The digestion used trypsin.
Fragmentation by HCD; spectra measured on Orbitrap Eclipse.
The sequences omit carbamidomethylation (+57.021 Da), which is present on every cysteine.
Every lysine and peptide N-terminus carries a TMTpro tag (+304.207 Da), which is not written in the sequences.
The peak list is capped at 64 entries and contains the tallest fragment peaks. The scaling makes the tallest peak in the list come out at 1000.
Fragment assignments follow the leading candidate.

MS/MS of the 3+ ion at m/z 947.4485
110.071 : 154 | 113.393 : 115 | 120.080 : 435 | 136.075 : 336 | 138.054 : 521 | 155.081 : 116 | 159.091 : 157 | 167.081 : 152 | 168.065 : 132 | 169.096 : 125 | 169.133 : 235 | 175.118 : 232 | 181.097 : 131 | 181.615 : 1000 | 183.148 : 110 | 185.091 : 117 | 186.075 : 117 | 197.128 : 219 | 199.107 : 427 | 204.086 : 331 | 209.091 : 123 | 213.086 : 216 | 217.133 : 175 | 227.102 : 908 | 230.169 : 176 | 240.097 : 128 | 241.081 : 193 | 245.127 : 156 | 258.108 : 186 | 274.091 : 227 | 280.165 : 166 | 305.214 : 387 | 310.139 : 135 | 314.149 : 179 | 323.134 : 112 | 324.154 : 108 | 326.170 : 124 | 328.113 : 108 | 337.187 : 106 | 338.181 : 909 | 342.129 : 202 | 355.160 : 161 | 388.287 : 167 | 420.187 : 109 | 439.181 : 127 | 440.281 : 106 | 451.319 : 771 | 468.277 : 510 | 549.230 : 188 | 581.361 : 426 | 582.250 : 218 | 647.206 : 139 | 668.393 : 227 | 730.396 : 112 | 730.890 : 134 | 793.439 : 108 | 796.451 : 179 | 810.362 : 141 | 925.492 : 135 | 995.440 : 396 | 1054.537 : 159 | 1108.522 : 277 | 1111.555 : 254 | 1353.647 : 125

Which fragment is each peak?
175.118 = y1 | 338.181 = y2 | 582.250 = y4 | 810.362 = y6 | 995.440 = y8 | 1108.522 = y9 | 468.277 = b1 | 581.361 = b2 | 668.393 = b3 | 796.451 = b4 | 925.492 = b5 | 1054.537 = b6 | 1111.555 = b7 | 440.281 = a1 | 120.080 = immonium F | 136.075 = immonium Y | 305.214 = tag ion

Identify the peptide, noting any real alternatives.
YISQEEGPLS(ph)PFLGQLDEDYR (confidence 99%)

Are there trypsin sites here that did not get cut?
None present.

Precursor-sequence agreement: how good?
m/z calculated: 947.4499. Resulting error: -1.5 ppm.

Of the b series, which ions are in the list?
b1, b2, b3, b4, b5, b6 and b7.

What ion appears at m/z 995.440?
The ion y8 gives the peak at m/z 995.440; it corresponds to the last 8 residues (GQLDEDYR), charge 1+.